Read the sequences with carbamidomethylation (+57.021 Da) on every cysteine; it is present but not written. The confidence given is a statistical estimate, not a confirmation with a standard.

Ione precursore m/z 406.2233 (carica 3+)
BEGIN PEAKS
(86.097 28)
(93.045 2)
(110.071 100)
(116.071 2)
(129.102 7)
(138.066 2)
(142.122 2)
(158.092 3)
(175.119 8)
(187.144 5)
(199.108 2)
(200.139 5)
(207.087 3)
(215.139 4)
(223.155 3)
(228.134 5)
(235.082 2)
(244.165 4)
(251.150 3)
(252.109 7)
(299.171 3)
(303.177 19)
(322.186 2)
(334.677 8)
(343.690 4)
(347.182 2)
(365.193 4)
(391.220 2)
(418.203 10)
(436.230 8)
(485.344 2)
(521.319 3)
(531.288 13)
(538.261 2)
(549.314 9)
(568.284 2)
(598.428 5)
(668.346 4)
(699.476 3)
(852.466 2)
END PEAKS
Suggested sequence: HNLALHLDGAR
Match probability: 99%
Not ruled out: none close
Mods: none | Monoisotopic mass: 1215.6473 Da | Error: +0.7 ppm | Intensity explained: 85% | Bonds covered: 8 of 10 | Source protein: L-allo-threonine aldolase (gly, B6ERK3) | Residues: 192-202 | Organism: Aliivibrio salmonicida
Labelled peaks:
BEGIN PEAKS
(86.097 28) (L/I immonium)
(93.045 2) (?)
(110.071 100) (H immonium)
(116.071 2) (?)
(129.102 7) (?)
(138.066 2) (?)
(142.122 2) (?)
(158.092 3) (y1-NH3)
(175.119 8) (y1)
(187.144 5) (?)
(199.108 2) (?)
(200.139 5) (int(NL-CO))
(207.087 3) (?)
(215.139 4) (?)
(223.155 3) (int(LH-CO))
(228.134 5) (int(NL))
(235.082 2) (b2-NH3)
(244.165 4) (?)
(251.150 3) (int(LH))
(252.109 7) (b2)
(299.171 3) (int(NLA))
(303.177 19) (y3)
(322.186 2) (int(ALH))
(334.677 8) (y6++)
(343.690 4) (b6++)
(347.182 2) (b3-H2O)
(365.193 4) (b3)
(391.220 2) (y7++)
(418.203 10) (y4)
(436.230 8) (b4)
(485.344 2) (?)
(521.319 3) (a5)
(531.288 13) (y5)
(538.261 2) (?)
(549.314 9) (b5)
(568.284 2) (?)
(598.428 5) (?)
(668.346 4) (y6)
(699.476 3) (?)
(852.466 2) (y8)
END PEAKS

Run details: The sample originates from Aliivibrio salmonicida LFI1238. Experimental condition: strain: LFI1238; medium: minimal medium with 1% beta-chitin as sole carbon source; time: mid-exponential phase. The peptides result from digestion with trypsin. Peptides were fragmented with HCD and the spectra were recorded on Q Exactive.